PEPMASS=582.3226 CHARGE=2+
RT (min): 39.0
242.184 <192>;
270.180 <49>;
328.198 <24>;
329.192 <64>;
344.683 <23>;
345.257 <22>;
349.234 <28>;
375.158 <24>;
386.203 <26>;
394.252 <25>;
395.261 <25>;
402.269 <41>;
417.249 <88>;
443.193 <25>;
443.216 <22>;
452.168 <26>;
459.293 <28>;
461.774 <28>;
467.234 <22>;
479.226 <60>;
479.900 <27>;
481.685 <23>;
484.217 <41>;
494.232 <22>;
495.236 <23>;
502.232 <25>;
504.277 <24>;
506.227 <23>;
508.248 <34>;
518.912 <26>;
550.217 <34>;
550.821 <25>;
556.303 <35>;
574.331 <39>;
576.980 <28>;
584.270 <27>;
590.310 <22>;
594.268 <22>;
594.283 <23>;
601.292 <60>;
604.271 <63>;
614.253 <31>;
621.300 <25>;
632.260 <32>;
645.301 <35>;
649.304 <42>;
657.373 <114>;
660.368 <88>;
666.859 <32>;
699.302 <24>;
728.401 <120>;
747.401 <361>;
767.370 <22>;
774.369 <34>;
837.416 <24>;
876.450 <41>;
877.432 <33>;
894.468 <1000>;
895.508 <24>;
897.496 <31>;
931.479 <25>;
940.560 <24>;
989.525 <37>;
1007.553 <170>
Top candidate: [+57.0215]-VLFSSNGGVVK
P(correct): 85%
Close rivals: -
Modifications: carbamidomethylation on the N-terminus
Precursor mass error: -3.4 ppm
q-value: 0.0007
Source protein: Polypyrimidine tract-binding protein 1 (PTBP1, P26599)
Taxon: Homo sapiens
Measured neutral mass: 1162.631 Da
Residues whose order the peaks leave open: S5-N6, G8-K11
Ion assignments: 894.468 is y_9, 747.401 is y_8, 242.184 is a_2, 1007.553 is y_10, 660.368 is y_7, 417.249 is b_3, 270.180 is b_2, 402.269 is y_4, 876.450 is y_9-H2O, 556.303 is y_6-NH3, 877.432 is y_9-NH3, 459.293 is y_5, 504.277 is b_4

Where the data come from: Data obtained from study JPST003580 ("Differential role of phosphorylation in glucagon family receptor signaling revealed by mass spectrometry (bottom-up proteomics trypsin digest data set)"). The sample was obtained from Homo sapiens. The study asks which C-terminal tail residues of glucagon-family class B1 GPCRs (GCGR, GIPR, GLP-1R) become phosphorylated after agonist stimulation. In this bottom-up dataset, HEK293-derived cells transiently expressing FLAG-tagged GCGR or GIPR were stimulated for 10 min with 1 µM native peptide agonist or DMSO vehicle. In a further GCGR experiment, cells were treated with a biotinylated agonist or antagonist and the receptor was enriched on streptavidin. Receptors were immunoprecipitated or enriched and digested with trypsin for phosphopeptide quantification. The digest was prepared with trypsin.